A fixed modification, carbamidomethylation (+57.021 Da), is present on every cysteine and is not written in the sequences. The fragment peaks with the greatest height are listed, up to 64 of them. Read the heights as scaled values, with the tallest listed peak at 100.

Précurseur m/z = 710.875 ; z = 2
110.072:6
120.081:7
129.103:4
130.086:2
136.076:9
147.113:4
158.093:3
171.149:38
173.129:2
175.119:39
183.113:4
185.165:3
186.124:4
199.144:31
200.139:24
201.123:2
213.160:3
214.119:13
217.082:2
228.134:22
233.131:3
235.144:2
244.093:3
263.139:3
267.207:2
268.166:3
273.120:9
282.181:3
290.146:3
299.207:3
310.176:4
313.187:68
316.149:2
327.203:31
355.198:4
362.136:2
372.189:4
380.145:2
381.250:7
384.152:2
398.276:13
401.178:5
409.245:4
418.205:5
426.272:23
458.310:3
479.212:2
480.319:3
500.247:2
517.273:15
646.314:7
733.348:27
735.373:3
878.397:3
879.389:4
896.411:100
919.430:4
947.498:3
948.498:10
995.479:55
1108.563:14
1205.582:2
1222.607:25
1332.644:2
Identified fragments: 175.12 (y1 +R), 290.15 (y2 +D), 418.21 (y3 +Q), 517.27 (y4 +V), 646.31 (y5 +E), 733.35 (y6 +S), 896.41 (y7 +Y), 995.48 (y8 +V), 1108.56 (y9 +L), 1222.61 (y10 +N), 199.14 (b2 +VV), 313.19 (b3 +N), 426.27 (b4 +L), 158.09 (y1-NH3), 273.12 (y2-NH3), 401.18 (y3-NH3), 500.25 (y4-NH3), 878.40 (y7-H2O), 879.39 (y7-NH3), 1205.58 (y10-NH3), 409.25 (b4-NH3), 171.15 (a2), 398.28 (a4), 185.17 (LV-CO internal), 186.12 (VN-CO internal), 200.14 (NL-CO internal), 213.16 (LV internal), 214.12 (VN internal), 217.08 (SE internal), 228.13 (NL internal), 235.14 (VY-CO internal), 244.09 (QD internal), 263.14 (VY internal), 316.15 (SEV internal), 327.20 (VNL internal), 362.14 (YSE-H2O internal), 380.15 (YSE internal), 479.21 (VYSE internal), 136.08 (Imm-Y)
Call: VVNLVYSEVQDR
Estimated probability: 0.99
Could also be: none close
Modified residues: none | Theoretical neutral mass: 1419.7358 Da | Matched intensity: 87% | Backbone bonds with an ion: 10 of 11 | Measured neutral mass: 1419.735 Da | Residues whose order the peaks leave open: none

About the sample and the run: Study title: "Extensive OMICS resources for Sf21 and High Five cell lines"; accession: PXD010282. Species listed for the study: Spodoptera frugiperda and Trichoplusia ni. Experimental condition: strain: Sf21; material: cells; extract: tryptic peptides, high pH reversed-phase prefractionated; method: MaxQuant Andromeda peak list, HCD FTMS. Proteolytic enzyme: trypsin. Fragment m/z values are singly charged equivalents where a charge could be assigned, and as recorded otherwise.